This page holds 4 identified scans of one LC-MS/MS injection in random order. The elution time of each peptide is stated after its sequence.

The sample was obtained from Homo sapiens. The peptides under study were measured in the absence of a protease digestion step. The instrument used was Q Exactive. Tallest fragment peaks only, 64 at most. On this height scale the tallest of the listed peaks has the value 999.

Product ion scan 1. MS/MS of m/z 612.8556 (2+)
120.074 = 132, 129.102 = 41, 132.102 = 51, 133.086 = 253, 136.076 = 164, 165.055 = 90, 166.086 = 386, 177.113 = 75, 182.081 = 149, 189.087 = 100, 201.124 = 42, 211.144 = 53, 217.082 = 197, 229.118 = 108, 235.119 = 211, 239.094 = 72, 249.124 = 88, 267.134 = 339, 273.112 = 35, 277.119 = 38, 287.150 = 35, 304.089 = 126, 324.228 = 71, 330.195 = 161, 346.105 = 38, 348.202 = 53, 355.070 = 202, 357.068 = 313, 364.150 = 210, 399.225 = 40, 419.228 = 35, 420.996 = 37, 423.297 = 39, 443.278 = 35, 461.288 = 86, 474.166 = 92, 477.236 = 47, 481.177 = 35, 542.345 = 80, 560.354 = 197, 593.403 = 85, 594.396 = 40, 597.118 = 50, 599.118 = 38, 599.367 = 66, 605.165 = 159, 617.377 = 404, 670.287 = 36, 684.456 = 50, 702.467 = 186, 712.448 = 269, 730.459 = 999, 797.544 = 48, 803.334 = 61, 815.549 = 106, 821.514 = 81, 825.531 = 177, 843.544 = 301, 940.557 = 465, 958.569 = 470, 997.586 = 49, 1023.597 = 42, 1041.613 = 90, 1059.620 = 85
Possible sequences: {"HPLLVGLLDTF": "99%"}
Fragment annotation: 166.09 y1, 267.13 y2, 235.12 b2, 348.20 b3, 461.29 b4, 560.35 b5, 617.38 b6, 730.46 b7, 843.54 b8, 958.57 b9, 1059.62 b10, 249.12 y2-H2O, 364.15 y3-H2O, 477.24 y4-H2O, 330.20 b3-H2O, 443.28 b4-H2O, 542.35 b5-H2O, 599.37 b6-H2O, 712.45 b7-H2O, 825.53 b8-H2O, 940.56 b9-H2O, 1041.61 b10-H2O, 702.47 a7, 815.55 a8, 189.09 DT-CO internal, 201.12 LD-CO internal, 211.14 PL internal, 217.08 DT internal, 229.12 LD internal, 324.23 PLL internal, 399.23 GLLD internal, 423.30 PLLV internal, 593.40 PLLVGL internal
RT: 75.3 min

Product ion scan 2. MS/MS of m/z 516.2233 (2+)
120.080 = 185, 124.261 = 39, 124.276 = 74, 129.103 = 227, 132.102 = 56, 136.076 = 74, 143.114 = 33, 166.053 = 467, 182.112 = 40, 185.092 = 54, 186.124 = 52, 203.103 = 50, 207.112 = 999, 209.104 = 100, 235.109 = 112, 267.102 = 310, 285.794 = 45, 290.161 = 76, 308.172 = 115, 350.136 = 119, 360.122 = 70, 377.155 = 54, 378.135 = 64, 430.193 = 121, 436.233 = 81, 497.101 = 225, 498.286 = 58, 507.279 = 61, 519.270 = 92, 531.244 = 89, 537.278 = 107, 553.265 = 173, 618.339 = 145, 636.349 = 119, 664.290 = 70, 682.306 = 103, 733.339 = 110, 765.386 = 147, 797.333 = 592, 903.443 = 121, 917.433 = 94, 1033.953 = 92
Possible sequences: {"SFDEGKTTM(ox)": "99%"}
Fragment annotation: 166.05 y1, 267.10 y2, 553.27 y5, 682.31 y6, 797.33 y7, 235.11 b2, 350.14 b3, 664.29 b6, 203.10 y2-CH4SO, 733.34 y7-CH4SO, 207.11 a2, 186.12 GK internal, 430.19 DEGK internal, 120.08 Imm-F
Probable second peptide in the scan: HAVQTVETM(ox), 2+, precursor 516.25. Ions: 209.10 b2, 308.17 b3, 436.23 b4, 537.28 b5, 636.35 b6, 765.39 b7
RT: 22.1 min

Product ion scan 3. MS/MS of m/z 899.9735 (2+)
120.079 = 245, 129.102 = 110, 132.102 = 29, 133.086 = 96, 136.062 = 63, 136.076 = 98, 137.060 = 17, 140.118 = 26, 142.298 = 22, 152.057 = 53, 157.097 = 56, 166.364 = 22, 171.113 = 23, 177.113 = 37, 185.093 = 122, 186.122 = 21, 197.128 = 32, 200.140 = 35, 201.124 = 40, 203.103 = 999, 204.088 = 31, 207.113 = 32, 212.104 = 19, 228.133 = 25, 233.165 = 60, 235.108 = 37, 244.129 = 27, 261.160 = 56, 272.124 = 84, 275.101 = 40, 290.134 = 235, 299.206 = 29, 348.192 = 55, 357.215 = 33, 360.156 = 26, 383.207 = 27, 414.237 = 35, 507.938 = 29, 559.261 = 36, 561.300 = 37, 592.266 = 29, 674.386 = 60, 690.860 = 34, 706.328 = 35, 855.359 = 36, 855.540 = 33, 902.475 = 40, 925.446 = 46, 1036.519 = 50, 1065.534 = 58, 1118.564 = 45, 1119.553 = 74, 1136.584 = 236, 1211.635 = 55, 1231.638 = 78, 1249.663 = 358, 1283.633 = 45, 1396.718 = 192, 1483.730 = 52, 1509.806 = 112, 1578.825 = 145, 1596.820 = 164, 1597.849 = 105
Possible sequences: {"GKIDFLNNYALFLSPS": "99%"}
Fragment annotation: 203.10 y2, 290.13 y3, 186.12 b2, 299.21 b3, 414.24 b4, 561.30 b5, 674.39 b6, 902.48 b8, 1065.53 b9, 1136.58 b10, 1249.66 b11, 1396.72 b12, 1509.81 b13, 1596.82 b14, 185.09 y2-H2O, 272.12 y3-H2O, 1483.73 y13-NH3, 1118.56 b10-H2O, 1119.55 b10-NH3, 1231.64 b11-H2O, 1578.83 b14-H2O, 200.14 LN-CO internal, 201.12 LS internal, 207.11 YA-CO internal, 228.13 LN internal, 233.17 FL-CO internal, 235.11 YA internal, 261.16 FL internal, 348.19 YAL internal, 357.22 KID internal, 120.08 Imm-F, 136.08 Imm-Y
RT: 75.0 min

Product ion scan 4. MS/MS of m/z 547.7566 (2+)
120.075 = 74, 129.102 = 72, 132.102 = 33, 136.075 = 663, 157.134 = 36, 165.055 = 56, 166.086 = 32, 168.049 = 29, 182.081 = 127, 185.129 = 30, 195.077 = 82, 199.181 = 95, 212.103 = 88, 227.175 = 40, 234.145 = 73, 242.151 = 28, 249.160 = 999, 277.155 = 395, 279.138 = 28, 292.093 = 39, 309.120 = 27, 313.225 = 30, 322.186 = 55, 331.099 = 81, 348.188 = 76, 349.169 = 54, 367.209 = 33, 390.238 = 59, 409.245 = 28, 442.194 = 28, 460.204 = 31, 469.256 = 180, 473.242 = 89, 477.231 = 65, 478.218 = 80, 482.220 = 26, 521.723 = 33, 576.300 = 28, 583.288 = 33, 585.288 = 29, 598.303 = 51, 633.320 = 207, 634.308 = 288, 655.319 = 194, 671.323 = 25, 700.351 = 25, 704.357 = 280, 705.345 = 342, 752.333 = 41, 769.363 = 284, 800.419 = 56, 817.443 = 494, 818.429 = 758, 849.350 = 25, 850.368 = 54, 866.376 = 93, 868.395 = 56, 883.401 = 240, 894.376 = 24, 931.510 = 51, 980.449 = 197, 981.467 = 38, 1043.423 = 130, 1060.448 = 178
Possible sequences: {"NPNNGEFRF": "99%"}
Fragment annotation: 166.09 y1, 322.19 y2, 469.26 y3, 598.30 y4, 655.32 y5, 769.36 y6, 883.40 y7, 980.45 y8, 212.10 b2, 752.33 y6-NH3, 866.38 y7-NH3, 482.22 y8-NH3 2+, 195.08 b2-NH3, 309.12 b3-NH3
RT: 39.5 min